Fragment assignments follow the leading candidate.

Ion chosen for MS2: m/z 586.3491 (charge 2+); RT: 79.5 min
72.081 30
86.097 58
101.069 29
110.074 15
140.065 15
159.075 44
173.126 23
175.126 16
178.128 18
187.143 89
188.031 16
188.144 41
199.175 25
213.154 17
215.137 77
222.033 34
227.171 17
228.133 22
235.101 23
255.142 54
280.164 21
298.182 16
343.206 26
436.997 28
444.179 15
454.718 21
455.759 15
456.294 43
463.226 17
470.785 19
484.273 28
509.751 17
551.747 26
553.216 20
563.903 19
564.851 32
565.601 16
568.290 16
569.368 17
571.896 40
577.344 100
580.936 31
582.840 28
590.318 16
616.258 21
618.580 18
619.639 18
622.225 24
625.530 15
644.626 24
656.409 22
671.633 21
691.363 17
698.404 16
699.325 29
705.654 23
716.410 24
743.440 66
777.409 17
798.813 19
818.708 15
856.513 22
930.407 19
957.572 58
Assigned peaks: nothing assigned
Potential peptides: none found
Precursor neutral mass: 1170.684 Da

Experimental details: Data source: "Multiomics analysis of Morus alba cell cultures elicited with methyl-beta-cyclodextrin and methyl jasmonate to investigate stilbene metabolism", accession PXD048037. Organism: Morus alba. Sample conditions: material: suspension culture cells; extract: total protein, phenol extraction, tryptic digest. The peptides come from proteins digested with trypsin. The spectra come from 6550 iFunnel Q-TOF LC/MS, and fragmentation was by CID.